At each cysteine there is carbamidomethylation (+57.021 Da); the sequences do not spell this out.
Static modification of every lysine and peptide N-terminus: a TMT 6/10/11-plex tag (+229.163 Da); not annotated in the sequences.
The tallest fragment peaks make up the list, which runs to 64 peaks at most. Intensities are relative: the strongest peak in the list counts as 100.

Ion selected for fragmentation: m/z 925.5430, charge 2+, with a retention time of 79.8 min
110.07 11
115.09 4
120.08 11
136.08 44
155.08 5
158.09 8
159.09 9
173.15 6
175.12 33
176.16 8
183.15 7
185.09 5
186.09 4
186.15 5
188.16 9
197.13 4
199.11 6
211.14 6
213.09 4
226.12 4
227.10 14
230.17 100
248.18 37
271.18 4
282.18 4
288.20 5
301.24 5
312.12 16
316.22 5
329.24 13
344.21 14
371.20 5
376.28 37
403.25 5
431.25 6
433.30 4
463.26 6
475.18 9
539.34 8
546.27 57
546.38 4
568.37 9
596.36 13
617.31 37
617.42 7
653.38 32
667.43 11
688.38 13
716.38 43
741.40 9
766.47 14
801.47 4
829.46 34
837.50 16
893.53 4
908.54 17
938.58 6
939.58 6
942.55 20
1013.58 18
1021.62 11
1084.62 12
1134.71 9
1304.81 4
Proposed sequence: NSDAVLLAAIGGYK
ID confidence: very high, 99%
Modifications: only the fixed ones
Calculated mass: 1849.0715 Da
Mass error: -0.0 ppm
Bond coverage: 13 of 13
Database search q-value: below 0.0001
From protein: 3-isopropylmalate dehydrogenase (leuB, Q31N34)
Position in protein: 67-80
Residues whose order the peaks leave open: none
Identified fragments: y1 at 376.28, y2 at 539.34, y3 at 596.36, y4 at 653.38, y5 at 766.47, y6 at 837.50, y7 at 908.54, y8 at 1021.62, y9 at 1134.71, y11 at 1304.81, b1 at 344.21, b2 at 431.25, b3 at 546.27, b4 at 617.31, b5 at 716.38, b6 at 829.46, b7 at 942.55, b8 at 1013.58, b9 at 1084.62, a1 at 316.22, a2 at 403.25, a5 at 688.38, a6 at 801.47, Y immonium at 136.08, cleaved tag at 230.17

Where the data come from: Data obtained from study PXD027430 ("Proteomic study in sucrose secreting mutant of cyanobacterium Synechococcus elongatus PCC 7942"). organism=Synechococcus elongatus PCC 7942 = FACHB-805. Conditions of this sample: strain: PCC 7942. The digesting enzyme was trypsin. Instrument = Q Exactive HF.